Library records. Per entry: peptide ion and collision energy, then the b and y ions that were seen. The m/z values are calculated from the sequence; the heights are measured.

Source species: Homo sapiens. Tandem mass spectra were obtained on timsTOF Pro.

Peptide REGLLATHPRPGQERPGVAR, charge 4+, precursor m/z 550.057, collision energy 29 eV
peak(320.692, 69) <b6^2>;
peak(328.204, 66) <y6^2>;
peak(343.172, 74) <b3>;
peak(371.216, 100) <b7^2>;
peak(456.257, 41) <b4>;
peak(485.265, 68) <y9^2>;
peak(488.272, 42) <b9^2>;
peak(499.299, 49) <y5>;
peak(533.791, 76) <y10^2>;
peak(566.323, 50) <b10^2>;
peak(569.341, 55) <b5>;
peak(640.378, 95) <b6>;
peak(660.368, 45) <y12^2>;
peak(707.389, 12) <b13^2>;
peak(741.425, 58) <b7>;
peak(771.910, 97) <b14^2>;
peak(779.422, 94) <y14^2>;
peak(878.484, 47) <b8>;
peak(956.535, 79) <y18^2>

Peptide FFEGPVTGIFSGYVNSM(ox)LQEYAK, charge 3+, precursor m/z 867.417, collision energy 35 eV
peak(295.144, 26) <b2>;
peak(381.213, 53) <y3>;
peak(424.187, 49) <b3>;
peak(449.721, 30) <y7^2>;
peak(481.208, 38) <b4>;
peak(493.237, 33) <y8^2>;
peak(510.256, 100) <y4>;
peak(550.258, 65) <y9^2>;
peak(578.261, 77) <b5>;
peak(599.792, 75) <y10^2>;
peak(638.314, 86) <y5>;
peak(677.329, 41) <b6>;
peak(681.324, 38) <y11^2>;
peak(709.835, 32) <y12^2>;
peak(751.398, 36) <y6>;
peak(753.351, 41) <y13^2>;
peak(778.377, 30) <b7>;
peak(826.885, 58) <y14^2>;
peak(835.398, 55) <b8>;
peak(898.434, 17) <y7>;
peak(948.483, 36) <b9>;
peak(962.461, 38) <y17^2>;
peak(985.466, 72) <y8>;
peak(1060.522, 29) <y19^2>;
peak(1089.033, 33) <y20^2>;
peak(1095.551, 17) <b10>;
peak(1099.509, 60) <y9>;
peak(1153.554, 24) <y21^2>;
peak(1182.583, 8) <b11>;
peak(1198.577, 21) <y10>;
peak(1239.604, 50) <b12>;
peak(1402.668, 17) <b13>;
peak(1418.662, 8) <y12>;
peak(1505.694, 17) <y13>

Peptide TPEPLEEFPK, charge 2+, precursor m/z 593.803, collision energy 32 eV
peak(199.108, 70) <b2>;
peak(244.166, 98) <y2>;
peak(328.150, 79) <b3>;
peak(391.234, 54) <y3>;
peak(520.277, 47) <y4>;
peak(649.319, 23) <y5>;
peak(667.330, 55) <b6>;
peak(762.403, 26) <y6>;
peak(796.372, 20) <b7>;
peak(859.456, 100) <y7>;
peak(943.441, 20) <b8>;
peak(988.499, 31) <y8>

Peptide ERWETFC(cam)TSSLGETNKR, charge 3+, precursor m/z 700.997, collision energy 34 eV
peak(286.151, 29) <b2>;
peak(301.140, 26) <b4^2>;
peak(303.214, 31) <y2>;
peak(324.177, 38) <y5^2>;
peak(352.688, 50) <y6^2>;
peak(409.230, 32) <y7^2>;
peak(417.257, 28) <y3>;
peak(425.198, 42) <b6^2>;
peak(452.746, 47) <y8^2>;
peak(496.262, 19) <y9^2>;
peak(505.213, 22) <b7^2>;
peak(518.305, 35) <y4>;
peak(555.737, 51) <b8^2>;
peak(601.273, 23) <b4>;
peak(626.801, 23) <y11^2>;
peak(642.769, 31) <b10^2>;
peak(647.347, 33) <y5>;
peak(702.321, 43) <b5>;
peak(704.369, 100) <y6>;
peak(815.380, 5) <y14^2>;
peak(817.453, 48) <y7>;
peak(849.389, 48) <b6>;
peak(904.485, 21) <y8>;
peak(991.517, 37) <y9>;
peak(1009.420, 17) <b7>;
peak(1092.564, 14) <y10>;
peak(1110.467, 14) <b8>;
peak(1197.499, 21) <b9>;
peak(1252.595, 20) <y11>;
peak(1284.531, 36) <b10>;
peak(1454.637, 17) <b12>